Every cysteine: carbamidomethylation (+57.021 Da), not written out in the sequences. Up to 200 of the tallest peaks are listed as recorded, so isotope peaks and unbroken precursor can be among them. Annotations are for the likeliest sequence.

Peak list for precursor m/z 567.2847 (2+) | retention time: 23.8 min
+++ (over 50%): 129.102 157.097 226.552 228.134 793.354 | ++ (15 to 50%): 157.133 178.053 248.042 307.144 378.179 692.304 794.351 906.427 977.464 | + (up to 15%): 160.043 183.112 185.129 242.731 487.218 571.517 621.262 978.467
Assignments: a2 = 129.102; b2 = 157.097; internal AI-28 = 157.133; internal AI = 185.129; b3 = 228.134; y2 = 307.144; y3 = 378.179; y5 = 621.262; y6 = 692.304; y7 = 793.354; y7 isotope = 794.351; y8 = 906.427; y9 = 977.464; y9 isotope = 978.467
Peptide: GVAITANEACK (very high, 99%)
Chemical formula: C46H80N14O17S
Calculated mass: 1132.5547 Da
Precursor mass error: +0.2 ppm
Intensity explained: 73%
Bonds covered: 7 of 10
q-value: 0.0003
Taxon: Fervidobacterium changbaicum
Measured neutral mass: 1132.555 Da
Stretches of unproven order: G1-V2, N7-E8, C10-K11

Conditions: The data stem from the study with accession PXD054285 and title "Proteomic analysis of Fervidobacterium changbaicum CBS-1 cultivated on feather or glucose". The sample originates from Fervidobacterium changbaicum. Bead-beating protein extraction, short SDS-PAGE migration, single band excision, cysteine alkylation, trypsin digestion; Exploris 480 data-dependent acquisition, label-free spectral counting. The sample: strain: CBS-1; genome: CP026721. Digested with trypsin. Instrument for these spectra: Orbitrap Exploris 480.